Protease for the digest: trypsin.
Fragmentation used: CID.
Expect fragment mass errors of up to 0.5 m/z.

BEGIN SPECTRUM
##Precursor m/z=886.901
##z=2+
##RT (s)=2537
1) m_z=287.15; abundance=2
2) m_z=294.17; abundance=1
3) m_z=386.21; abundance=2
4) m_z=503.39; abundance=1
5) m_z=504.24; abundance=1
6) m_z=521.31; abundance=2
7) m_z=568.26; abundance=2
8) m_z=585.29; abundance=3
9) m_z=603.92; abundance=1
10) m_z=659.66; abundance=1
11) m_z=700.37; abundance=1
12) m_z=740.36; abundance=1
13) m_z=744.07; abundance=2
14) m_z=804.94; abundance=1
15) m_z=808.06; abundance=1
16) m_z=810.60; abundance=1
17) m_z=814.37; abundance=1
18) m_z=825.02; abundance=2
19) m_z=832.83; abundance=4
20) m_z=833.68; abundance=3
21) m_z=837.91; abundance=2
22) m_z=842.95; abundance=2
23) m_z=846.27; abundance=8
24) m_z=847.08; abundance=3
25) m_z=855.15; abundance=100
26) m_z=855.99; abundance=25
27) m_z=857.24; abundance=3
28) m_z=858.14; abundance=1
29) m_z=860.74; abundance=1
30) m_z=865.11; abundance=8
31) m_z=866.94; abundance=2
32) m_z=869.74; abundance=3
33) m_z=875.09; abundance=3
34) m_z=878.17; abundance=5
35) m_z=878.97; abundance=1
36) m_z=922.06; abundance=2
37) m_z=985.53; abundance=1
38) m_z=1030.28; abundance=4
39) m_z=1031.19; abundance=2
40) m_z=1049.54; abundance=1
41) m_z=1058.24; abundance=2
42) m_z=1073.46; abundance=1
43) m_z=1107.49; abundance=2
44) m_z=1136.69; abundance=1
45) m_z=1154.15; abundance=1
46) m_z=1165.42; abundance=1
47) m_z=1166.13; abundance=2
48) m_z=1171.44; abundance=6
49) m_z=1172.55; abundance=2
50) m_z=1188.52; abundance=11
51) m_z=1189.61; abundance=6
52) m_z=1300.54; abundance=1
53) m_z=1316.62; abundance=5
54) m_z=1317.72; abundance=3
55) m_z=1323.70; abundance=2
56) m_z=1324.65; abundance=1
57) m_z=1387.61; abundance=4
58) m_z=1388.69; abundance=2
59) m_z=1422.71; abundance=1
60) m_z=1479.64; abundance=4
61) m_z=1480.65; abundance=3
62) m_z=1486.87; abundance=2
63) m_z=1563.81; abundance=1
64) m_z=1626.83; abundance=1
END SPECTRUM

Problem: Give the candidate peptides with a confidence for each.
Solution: [Carbamidomethyl]-TQVSEWERDQYM[Oxidation]K (prob. 0.85) / something unlisted (prob. 0.15)

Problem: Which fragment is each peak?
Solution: 287.15 -> b2; 294.17 -> y2; 386.21 -> b3; 1073.46 -> b8; 1188.52 -> b9; 1189.61 -> b9 isotope; 1316.62 -> b10; 1317.72 -> b10 isotope; 1387.61 -> y10; 1388.69 -> y10 isotope; 1479.64 -> b11; 1480.65 -> b11 isotope

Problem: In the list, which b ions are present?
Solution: b2, b3, b8, b9, b10 and b11.